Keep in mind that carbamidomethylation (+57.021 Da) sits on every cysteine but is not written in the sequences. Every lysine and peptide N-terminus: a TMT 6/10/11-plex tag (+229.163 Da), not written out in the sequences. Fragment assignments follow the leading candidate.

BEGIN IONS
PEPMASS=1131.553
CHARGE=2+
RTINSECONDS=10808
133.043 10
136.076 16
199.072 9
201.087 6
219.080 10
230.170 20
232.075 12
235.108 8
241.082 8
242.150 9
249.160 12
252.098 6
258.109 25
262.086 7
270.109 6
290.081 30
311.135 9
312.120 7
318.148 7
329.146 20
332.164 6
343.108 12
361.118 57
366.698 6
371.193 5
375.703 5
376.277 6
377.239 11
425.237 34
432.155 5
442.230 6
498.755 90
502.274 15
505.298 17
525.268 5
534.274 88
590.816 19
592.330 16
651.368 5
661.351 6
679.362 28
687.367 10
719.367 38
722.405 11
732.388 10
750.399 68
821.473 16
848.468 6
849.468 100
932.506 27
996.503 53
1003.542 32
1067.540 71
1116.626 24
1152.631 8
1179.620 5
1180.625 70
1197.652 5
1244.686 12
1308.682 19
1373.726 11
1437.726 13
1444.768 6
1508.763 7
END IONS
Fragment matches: 377.239 = b1+ +F; 505.298 = b2+ +Q; 592.330 = b3+ +S; 679.362 = b4+ +S; 750.399 = b5+ +A; 849.468 = b6+ +V; 996.503 = b7+ +M(+15.99); 1067.540 = b8+ +A; 1180.625 = b9+ +L; 1308.682 = b10+ +Q; 1437.726 = b11+ +E; 1508.763 = b12+ +A; 661.351 = b4-H2O+; 732.388 = b5-H2O+; 932.506 = b7-CH4SO+; 1003.542 = b8-CH4SO+; 1116.626 = b9-CH4SO+; 1244.686 = b10-CH4SO+; 1373.726 = b11-CH4SO+; 1444.768 = b12-CH4SO+; 651.368 = a4+; 722.405 = a5+; 821.473 = a6+; 1152.631 = a9+; 311.135 = int(QEA-H2O); 318.148 = int(AVM(+15.99)); 329.146 = int(QEA); 332.164 = int(M(+15.99)AL); 343.108 = int(EAC-H2O); 361.118 = int(EAC); 371.193 = int(LQE); 432.155 = int(ACEA); 442.230 = int(ALQE); 133.043 = imm. C(cam); 136.076 = imm. Y; 230.170 = tag ion
Proposed peptides:
- FQSSAVM(+15.99)ALQEACEAYLV - 99%
Mods: oxidation on M7
Calculated mass: 2261.0911 Da
Species: Homo sapiens

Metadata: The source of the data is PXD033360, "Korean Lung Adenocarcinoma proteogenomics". Sample organism: Homo sapiens. Sample conditions: material: lung tissue; clinical group: never-smoker lung adenocarcinoma without EGFR or ALK alteration; extract: tryptic peptides, high-pH reversed-phase fraction, global proteome; fraction: 19. The protease used was trypsin. Instrument used: Q Exactive. Fragmentation used: HCD.